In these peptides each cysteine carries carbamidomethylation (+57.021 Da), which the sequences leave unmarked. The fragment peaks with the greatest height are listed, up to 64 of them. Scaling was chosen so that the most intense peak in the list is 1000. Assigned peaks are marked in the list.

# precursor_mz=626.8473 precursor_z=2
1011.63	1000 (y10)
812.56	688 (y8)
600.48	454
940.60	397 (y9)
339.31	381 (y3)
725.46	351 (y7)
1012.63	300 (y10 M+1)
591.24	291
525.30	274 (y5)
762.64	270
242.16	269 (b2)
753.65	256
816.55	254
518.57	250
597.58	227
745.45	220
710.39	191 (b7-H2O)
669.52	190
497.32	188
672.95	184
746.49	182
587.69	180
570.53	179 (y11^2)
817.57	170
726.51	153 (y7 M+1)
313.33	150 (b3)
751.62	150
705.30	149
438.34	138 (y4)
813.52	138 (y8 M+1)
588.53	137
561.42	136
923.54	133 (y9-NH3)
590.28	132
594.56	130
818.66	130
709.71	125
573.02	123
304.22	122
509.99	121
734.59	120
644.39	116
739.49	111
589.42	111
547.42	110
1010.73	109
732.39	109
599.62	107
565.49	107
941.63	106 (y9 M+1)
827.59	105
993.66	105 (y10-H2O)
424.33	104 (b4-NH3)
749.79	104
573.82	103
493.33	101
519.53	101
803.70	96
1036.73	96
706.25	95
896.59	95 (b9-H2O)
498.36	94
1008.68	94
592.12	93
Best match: LQAQSLSSVGPR[+10.0083]
Certainty: 0.99
Modified residues: a heavy SILAC label on R12 | Theoretical neutral mass: 1251.6811 Da | Mass error: -0.8 ppm | Matched intensity: 43% | Bond coverage: 8 of 11 | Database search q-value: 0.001 | Source protein: U4/U6.U5 tri-snRNP-associated protein 1 (Sart1, Q9Z315) | Position in protein: 374-385 | Organism: Mus musculus | Order taken from the database: L6-S7, G10-R12

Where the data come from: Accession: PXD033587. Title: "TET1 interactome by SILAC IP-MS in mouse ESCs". The sample originates from Mus musculus. Sample details: material: embryonic stem cells; silac mix: empty vector IP (light) vs Tet1 FLAG IP (heavy). Enzymatic digestion was performed using trypsin. Note that the data were acquired on LTQ Orbitrap Velos with CID fragmentation. Low-resolution MS/MS; allow 0.5 m/z on fragment masses.